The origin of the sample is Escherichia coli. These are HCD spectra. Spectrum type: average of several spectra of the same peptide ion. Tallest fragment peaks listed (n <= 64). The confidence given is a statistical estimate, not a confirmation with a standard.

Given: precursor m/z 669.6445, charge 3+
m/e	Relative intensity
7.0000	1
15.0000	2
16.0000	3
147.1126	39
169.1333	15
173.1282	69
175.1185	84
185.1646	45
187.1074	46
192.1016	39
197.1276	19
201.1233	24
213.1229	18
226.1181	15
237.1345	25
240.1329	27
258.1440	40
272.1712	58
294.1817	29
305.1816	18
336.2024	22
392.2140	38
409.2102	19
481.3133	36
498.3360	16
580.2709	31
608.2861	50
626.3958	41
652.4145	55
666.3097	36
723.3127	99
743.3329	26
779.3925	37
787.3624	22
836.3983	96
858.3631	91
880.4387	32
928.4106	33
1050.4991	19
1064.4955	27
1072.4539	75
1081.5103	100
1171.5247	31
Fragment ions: y(1) +K = 147.1126; y(3) +AS = 305.1816; y(4) +S = 392.2140; y(6) +SQ[Deamidated] = 608.2861; y(7) +D = 723.3127; y(8) +I = 836.3983; y(10) +DV = 1050.4991; b(2) +VH = 237.1345; b(3) +V = 336.2024; b(4)²⁺ +D = 226.1181; b(5) +E = 580.2709; b(6) +Y = 743.3329; b(7) +D = 858.3631; b(9) +VD = 1072.4539; b(10) +V = 1171.5247
Best hit: VHVDEYDVDVIDSQ[Deamidated]SASK [confident]
Modified residues: deamidation on Q14; Molecular formula: C85H131N21O35; Matched intensity: 41%; Protein: Alkyl hydroperoxide reductase subunit F (ahpF, P35340); Location: 275-292; Organism: Escherichia coli